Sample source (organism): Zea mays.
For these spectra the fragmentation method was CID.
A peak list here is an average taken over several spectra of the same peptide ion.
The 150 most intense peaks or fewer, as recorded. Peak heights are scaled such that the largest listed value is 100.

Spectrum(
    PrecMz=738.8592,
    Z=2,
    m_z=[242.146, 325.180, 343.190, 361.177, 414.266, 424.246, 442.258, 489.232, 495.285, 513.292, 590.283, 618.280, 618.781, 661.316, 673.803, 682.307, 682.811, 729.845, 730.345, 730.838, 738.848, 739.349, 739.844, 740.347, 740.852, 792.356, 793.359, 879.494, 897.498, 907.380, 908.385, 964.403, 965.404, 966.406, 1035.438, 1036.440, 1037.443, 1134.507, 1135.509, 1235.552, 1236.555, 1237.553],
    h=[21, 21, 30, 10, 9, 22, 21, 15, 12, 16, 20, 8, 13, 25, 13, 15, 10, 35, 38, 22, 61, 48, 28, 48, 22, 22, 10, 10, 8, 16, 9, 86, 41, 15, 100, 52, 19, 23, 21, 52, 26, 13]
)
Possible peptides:
1. IQTVAGDMATQGER (prob. 99%)
Modified residues: none; Molecular formula: C59H101N19O23S; Theoretical neutral mass: 1475.7038 Da; Matched intensity: 95%; Bond coverage: 11 of 13; Residues whose order the peaks leave open: G12-R14
Marked peaks:
y10	1035.438
y9	964.403
precursor(2+)	738.848
y10 M+1	1036.440
y12	1235.552
precursor(2+) M+1	739.349
precursor(2+) M+3	740.347
y9 M+1	965.404
precursor-NH3(2+)	730.345
precursor-H2O(2+)	729.845
b3	343.190
precursor(2+) M+2	739.844
y12 M+1	1236.555
y6	661.316
y11	1134.507
b4-H2O	424.246
precursor-NH3(2+) M+1	730.838
y7	792.356
b3-H2O	325.180
b2	242.146
b4	442.258
y11 M+1	1135.509
y5	590.283
y10 M+2	1037.443
b5	513.292
y8	907.380
y9 M+2	966.406
y4	489.232
y13(2+)	682.307
y13-NH3(2+)	673.803
y12 M+2	1237.553
b5-H2O	495.285
y3	361.177
y7 M+1	793.359
y13(2+) M+1	682.811
a4	414.266
y8 M+1	908.385
y12(2+)	618.280